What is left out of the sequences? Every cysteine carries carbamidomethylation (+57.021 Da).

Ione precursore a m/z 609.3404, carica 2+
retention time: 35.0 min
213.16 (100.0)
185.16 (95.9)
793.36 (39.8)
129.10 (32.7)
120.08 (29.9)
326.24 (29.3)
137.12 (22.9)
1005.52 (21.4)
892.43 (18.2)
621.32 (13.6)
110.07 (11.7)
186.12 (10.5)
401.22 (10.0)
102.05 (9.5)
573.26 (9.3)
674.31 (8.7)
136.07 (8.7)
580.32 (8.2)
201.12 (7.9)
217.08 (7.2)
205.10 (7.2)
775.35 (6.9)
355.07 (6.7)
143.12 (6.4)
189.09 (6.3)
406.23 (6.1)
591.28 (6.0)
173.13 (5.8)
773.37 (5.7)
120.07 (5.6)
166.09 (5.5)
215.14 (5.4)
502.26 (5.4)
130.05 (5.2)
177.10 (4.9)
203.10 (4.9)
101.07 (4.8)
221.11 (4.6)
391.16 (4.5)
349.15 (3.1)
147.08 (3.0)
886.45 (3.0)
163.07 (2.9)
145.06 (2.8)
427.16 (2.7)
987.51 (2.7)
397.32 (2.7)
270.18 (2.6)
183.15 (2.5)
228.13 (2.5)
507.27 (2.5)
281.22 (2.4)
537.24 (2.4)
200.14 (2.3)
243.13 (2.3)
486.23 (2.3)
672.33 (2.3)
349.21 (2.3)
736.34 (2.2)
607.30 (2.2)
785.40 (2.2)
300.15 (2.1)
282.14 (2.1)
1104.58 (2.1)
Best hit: LVLVGDGGTGKTT (prob. 0.99)
Calculated mass: 1216.6663 Da; Explained intensity: 57%; Bond coverage: 11 of 12; Neutral mass: 1216.666 Da
Ions assigned: 102.05 y1-H2O; 120.07 y1; 185.16 a2; 186.12 int(GK); 203.10 y2-H2O; 213.16 b2; 221.11 y2; 270.18 int(LVG); 326.24 b3; 349.21 y3; 406.23 y4; 507.27 y5; 621.32 y7; 736.34 y8; 775.35 y9-H2O; 793.36 y9; 892.43 y10; 987.51 y11-H2O; 1005.52 y11; 1104.58 y12

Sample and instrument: The sample derives from Homo sapiens. Sample details: material: cell lysate; method: SILAC, Q Exactive; silac pair: MCF-10A vs MCF-7. Peptides were fragmented with HCD.